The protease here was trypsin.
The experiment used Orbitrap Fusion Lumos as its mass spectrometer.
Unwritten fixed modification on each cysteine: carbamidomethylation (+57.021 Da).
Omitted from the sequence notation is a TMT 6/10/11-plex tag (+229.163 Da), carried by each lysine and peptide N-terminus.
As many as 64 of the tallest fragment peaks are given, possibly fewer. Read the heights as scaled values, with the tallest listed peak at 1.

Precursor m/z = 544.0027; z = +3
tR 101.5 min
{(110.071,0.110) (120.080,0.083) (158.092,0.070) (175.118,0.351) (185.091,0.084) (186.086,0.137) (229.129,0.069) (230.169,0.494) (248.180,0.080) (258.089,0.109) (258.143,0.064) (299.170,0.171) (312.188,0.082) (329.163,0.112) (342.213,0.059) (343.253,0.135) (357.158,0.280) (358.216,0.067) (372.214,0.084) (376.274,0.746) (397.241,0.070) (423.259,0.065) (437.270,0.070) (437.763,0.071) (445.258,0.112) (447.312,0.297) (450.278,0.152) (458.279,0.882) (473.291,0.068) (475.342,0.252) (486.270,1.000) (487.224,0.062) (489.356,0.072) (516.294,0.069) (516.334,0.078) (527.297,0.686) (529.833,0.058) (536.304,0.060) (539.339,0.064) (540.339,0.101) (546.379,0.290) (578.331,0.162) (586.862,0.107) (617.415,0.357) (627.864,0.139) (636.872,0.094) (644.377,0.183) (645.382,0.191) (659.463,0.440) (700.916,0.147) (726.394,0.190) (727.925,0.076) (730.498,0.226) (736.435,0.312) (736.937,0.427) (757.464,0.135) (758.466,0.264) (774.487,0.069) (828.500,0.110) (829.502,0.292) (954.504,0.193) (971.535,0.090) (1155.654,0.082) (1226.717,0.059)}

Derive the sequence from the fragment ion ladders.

Precursor record: m/z 544.0027 | charge 3+ | neutral mass 1628.986 Da.

y ions read from the C-terminal end; the starting point is water plus a proton (19.018):
y1 376.274: +357.256 = K(+229.16)
y2 475.342: +99.068 = V
y3 546.379: +71.037 = A
y4 659.463: +113.084 = L/I
y5 774.487: +115.024 = D
From the last y ion to the whole peptide (MH+): 855.51 = a gap that this step does not resolve

The b ladder begins at 1.007 (a proton) and is read from the N-terminus:
b1 343.253: +342.246 = L/I with the terminal +229.16
b2 458.279: +115.026 = D
b? 971.535: +513.256 = a gap that this step does not resolve
b? 1155.654: +184.119 = possibly A + L/I
MH+ minus water minus the last b ion: 456.33 = possibly K(+229.16) + V

Between the cleavages of b 458.279 and y 774.487, by the precursor mass: 398.23 = a gap that this step does not resolve

Result: LD<398.23>DLAVK, incomplete where a mass is shown. Leu and Ile weigh the same, so both are written L.

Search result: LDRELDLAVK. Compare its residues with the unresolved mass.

- REL: calculated 398.228, observed 398.23
Total: 1628.987 Da calculated, 1628.986 Da from the precursor.

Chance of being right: 99%
Fragment annotation: 230.169 whole tag, 343.253 b1, 372.214 b4^2, 376.274 y1, 458.279 b2, 475.342 y2, 486.270 b6^2, 546.379 y3, 578.331 b8^2, 586.862 y8^2, 627.864 b9^2, 644.377 y9^2, 659.463 y4, 726.394 b4-NH3, 757.464 y5-NH3, 774.487 y5, 954.504 b6-NH3, 971.535 b6, 1155.654 b8